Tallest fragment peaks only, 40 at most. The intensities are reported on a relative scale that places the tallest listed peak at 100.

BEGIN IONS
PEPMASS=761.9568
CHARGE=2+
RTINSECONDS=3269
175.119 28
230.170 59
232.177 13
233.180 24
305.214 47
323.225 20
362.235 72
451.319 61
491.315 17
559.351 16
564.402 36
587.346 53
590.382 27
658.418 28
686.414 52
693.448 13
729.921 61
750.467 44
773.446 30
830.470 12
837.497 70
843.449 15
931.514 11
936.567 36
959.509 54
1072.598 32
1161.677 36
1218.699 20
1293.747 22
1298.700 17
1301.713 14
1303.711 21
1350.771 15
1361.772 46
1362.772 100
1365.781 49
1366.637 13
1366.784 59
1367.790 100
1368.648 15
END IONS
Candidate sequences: {"(tmtpro)-GPQVSGELK(tmtpro)": "confident"}
Chemical formula: C55[13C]14H117N13[15N]4O20
Theoretical neutral mass: 1521.9012 Da
Share of listed intensity explained: 48%
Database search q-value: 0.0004
Protein: Neuroblast differentiation-associated protein AHNAK (AHNAK, Q09666)
Residues: 5426-5434
Protein's organism: Homo sapiens
Residues the ladder does not order: P2-Q3
Assigned peaks:
* 305.21 = tag ion
* 362.24 = b1
* 451.32 = y1
* 559.35 = a3
* 564.40 = y2
* 587.35 = b3
* 658.42 = a4
* 686.41 = b4
* 693.45 = y3
* 750.47 = y4
* 773.45 = b5
* 830.47 = b6
* 837.50 = y5
* 931.51 = a7
* 936.57 = y6
* 959.51 = b7
* 1072.60 = b8
* 1161.68 = y8

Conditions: Species of origin: Homo sapiens. Proteolysis was carried out with trypsin. Instrument: Orbitrap Exploris 480; fragmentation: HCD.